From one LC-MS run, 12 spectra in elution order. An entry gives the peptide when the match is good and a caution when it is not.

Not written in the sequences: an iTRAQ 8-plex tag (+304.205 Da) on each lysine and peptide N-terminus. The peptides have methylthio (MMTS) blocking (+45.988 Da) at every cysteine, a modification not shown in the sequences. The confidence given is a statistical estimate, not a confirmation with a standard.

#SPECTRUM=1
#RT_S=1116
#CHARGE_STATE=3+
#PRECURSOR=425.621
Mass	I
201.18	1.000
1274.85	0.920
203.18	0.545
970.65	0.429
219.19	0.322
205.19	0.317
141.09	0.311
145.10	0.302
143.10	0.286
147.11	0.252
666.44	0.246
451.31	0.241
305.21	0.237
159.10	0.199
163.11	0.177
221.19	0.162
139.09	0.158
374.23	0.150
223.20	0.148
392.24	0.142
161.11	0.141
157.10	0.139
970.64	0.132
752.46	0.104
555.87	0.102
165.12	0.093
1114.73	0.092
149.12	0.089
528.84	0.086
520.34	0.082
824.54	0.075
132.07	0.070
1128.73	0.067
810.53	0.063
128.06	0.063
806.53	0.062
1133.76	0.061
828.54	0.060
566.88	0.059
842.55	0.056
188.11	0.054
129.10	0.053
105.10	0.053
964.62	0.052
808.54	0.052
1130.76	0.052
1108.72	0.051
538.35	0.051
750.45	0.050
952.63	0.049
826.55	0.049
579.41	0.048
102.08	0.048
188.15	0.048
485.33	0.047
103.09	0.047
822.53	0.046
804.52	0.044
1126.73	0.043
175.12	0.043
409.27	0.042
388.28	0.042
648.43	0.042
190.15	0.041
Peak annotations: no assignments
Sequence: no confident match

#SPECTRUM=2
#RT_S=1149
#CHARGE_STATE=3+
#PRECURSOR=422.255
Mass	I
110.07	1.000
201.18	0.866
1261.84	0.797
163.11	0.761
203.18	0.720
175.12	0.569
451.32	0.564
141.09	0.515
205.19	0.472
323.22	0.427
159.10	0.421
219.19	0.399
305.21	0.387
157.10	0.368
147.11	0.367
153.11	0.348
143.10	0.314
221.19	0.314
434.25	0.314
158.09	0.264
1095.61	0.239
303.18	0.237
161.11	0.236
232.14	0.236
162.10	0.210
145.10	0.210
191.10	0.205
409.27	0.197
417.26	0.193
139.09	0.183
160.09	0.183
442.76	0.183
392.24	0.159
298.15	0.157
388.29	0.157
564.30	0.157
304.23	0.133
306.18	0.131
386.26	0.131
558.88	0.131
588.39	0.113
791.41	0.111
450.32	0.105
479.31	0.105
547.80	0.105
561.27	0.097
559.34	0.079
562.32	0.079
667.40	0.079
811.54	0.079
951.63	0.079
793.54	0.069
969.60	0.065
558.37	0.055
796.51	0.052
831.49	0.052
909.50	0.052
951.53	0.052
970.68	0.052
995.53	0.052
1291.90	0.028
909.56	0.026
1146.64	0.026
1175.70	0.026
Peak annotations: no assignments
Sequence: unidentified

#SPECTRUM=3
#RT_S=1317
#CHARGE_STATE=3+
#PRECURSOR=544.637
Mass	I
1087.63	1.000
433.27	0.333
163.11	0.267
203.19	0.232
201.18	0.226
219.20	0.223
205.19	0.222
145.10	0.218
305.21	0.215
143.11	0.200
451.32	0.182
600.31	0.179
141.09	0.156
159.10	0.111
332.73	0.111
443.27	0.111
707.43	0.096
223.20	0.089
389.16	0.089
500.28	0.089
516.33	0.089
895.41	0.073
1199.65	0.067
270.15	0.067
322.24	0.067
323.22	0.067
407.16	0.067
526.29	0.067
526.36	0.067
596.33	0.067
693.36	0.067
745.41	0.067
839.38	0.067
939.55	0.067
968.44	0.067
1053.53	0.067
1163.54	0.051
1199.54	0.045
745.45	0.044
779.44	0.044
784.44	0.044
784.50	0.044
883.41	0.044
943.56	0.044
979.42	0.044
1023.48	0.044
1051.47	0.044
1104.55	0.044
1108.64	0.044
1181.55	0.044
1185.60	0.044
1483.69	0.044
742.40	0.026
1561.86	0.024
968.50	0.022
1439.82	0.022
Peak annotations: 332.73 = y3++, 433.27 = b1, 451.32 = y1, 596.33 = b2, 600.31 = y7++, 693.36 = b3-NH3, 1199.65 = y7
Sequence: QYNEEGRK
How sure: 0.25
Alternatives: none close

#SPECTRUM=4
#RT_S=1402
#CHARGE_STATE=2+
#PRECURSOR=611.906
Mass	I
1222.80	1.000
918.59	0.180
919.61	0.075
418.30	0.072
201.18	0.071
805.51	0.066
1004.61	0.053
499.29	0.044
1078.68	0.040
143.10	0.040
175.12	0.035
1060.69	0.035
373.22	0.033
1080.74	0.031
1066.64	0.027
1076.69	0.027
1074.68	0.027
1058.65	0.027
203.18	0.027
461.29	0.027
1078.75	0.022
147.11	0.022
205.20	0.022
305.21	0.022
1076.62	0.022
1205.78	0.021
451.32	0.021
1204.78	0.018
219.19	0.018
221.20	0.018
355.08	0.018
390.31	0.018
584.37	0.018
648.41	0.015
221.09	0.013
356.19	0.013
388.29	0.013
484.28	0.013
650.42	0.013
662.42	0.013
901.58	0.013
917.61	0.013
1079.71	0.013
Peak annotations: no assignments
Sequence: not identified

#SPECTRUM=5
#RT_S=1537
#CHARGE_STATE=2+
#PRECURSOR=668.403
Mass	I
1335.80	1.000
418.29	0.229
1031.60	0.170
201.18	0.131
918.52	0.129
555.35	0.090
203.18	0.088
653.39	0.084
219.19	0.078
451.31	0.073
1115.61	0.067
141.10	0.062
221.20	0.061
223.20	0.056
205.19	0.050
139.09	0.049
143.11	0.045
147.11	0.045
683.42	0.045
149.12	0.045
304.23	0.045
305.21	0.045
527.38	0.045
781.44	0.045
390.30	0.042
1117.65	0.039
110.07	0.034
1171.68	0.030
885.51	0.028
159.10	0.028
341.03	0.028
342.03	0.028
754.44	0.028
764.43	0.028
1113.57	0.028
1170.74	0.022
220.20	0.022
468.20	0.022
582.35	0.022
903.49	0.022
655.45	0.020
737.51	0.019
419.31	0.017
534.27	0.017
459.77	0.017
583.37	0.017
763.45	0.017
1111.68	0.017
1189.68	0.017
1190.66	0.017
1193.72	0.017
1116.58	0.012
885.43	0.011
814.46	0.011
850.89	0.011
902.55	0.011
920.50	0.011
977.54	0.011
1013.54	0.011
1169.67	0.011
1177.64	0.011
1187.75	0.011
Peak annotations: no assignments
Sequence: unknown

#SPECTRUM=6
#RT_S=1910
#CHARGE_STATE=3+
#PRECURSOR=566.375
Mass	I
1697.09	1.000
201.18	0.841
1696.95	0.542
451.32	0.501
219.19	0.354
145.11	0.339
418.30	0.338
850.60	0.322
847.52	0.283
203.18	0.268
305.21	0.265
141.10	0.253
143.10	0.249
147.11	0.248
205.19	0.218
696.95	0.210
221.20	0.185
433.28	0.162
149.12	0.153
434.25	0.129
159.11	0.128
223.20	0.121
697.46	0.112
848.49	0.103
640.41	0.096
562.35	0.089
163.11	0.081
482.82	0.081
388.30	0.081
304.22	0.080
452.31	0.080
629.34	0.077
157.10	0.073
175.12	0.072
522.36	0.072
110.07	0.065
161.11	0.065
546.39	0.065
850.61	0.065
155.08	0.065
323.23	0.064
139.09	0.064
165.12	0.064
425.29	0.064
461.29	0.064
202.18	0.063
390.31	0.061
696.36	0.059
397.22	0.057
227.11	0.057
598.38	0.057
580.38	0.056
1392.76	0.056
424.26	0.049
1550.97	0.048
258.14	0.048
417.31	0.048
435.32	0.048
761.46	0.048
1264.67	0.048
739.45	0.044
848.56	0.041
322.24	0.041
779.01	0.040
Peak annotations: no assignments
Sequence: unknown

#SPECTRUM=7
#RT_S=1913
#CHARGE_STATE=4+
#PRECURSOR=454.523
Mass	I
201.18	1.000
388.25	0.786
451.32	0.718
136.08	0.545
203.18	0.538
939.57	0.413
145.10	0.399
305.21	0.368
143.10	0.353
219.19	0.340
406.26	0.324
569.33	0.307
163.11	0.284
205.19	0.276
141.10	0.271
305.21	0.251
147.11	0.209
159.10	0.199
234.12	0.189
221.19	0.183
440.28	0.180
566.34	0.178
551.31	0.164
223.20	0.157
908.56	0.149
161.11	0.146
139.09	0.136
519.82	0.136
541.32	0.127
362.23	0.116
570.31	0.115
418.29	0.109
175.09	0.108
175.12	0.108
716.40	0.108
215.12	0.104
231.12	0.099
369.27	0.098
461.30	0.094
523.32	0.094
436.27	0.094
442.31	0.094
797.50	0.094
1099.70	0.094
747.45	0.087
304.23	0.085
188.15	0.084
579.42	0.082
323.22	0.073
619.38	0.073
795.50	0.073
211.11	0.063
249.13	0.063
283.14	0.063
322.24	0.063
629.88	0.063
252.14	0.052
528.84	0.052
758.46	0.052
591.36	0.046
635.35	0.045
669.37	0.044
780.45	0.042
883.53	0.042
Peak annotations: 136.08 = immonium Y, 305.21 = intact tag, 406.26 = b1, 442.31 = y2++, 451.32 = y1, 541.32 = a2, 551.31 = b2-H2O, 569.33 = b2, 716.40 = b3, 1099.70 = y4
Sequence: TYFTDKK
How sure: 0.80
Alternatives: none close

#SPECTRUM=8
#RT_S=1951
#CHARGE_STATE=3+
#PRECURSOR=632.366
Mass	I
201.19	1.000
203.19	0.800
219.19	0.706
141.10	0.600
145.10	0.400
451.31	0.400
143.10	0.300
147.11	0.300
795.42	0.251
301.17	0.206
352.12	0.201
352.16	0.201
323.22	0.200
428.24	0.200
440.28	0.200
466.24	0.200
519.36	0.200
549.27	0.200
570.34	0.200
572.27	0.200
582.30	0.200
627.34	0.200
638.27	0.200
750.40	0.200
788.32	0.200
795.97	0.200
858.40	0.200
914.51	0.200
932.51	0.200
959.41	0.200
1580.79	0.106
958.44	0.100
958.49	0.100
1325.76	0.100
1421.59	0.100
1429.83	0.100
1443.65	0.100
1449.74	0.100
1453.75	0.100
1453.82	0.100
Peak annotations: no assignments
Sequence: none found

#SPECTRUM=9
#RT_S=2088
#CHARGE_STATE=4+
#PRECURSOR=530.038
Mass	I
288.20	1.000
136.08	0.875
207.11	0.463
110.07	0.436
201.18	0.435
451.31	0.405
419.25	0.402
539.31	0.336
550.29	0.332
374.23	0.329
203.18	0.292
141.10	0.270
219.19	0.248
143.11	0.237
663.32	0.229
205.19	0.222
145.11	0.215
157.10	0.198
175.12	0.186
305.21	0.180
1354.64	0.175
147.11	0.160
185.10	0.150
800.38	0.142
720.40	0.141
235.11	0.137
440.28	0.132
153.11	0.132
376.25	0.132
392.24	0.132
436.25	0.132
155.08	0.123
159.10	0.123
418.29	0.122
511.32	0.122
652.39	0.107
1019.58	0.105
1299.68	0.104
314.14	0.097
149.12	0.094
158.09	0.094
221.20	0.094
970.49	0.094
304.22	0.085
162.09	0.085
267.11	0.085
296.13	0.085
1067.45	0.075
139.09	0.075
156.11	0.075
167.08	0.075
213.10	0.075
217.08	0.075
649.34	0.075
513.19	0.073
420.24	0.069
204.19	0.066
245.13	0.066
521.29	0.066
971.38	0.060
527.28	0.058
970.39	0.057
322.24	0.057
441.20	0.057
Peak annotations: 305.21 = intact tag, 392.24 = b1, 451.31 = y1, 511.32 = a2, 521.29 = b2-H2O, 539.31 = b2, 652.39 = b3, 1019.58 = y6
Sequence: SFLEDTTPARDEK
How sure: 0.65
Alternatives: none close

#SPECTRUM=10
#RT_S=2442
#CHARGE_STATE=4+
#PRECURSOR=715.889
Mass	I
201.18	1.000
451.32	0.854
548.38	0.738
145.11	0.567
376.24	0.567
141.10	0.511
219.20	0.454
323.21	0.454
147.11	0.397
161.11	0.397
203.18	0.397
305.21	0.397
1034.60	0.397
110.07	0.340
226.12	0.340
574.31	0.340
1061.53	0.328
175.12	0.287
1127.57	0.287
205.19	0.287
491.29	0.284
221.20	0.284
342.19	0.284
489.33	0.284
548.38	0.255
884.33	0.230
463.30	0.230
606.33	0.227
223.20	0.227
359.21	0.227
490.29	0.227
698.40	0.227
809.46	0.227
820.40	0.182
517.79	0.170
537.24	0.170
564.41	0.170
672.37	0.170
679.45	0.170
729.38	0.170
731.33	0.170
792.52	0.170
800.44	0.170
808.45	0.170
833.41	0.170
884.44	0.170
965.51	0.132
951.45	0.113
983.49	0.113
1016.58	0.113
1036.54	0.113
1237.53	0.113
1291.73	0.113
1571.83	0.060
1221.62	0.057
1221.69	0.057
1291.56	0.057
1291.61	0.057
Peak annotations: no assignments
Sequence: no confident match

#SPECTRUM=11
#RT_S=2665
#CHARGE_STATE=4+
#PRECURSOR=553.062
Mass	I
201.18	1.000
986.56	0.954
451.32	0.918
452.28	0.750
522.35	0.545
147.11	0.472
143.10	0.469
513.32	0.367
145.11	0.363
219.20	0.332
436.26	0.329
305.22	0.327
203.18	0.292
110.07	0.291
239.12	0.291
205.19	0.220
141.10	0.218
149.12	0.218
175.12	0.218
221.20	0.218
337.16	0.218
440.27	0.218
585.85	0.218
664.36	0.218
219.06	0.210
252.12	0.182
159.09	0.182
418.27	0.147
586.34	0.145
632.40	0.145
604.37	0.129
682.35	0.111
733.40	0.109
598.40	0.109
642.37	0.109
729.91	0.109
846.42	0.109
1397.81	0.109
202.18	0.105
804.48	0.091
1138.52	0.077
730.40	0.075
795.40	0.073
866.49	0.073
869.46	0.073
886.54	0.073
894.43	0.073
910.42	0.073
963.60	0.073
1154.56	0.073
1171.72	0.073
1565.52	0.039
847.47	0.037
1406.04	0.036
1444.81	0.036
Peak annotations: no assignments
Sequence: none found

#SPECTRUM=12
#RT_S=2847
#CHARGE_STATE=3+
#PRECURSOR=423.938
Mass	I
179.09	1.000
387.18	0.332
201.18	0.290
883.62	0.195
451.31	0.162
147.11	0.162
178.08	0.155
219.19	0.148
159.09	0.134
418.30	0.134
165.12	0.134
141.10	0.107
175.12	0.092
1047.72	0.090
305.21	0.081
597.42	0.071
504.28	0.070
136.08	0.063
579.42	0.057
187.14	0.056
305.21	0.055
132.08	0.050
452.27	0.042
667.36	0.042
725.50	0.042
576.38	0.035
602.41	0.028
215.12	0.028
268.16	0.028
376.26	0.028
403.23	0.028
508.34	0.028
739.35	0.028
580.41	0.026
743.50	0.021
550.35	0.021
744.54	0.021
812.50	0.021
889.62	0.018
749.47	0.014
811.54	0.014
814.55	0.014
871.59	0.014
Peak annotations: no assignments
Sequence: unassigned

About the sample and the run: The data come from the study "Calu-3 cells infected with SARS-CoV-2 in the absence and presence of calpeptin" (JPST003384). The sample derives from Homo sapiens. Experimental condition: strain: Calu-3; material: cells. Enzyme: trypsin. The instrument in this experiment was TripleTOF 5600.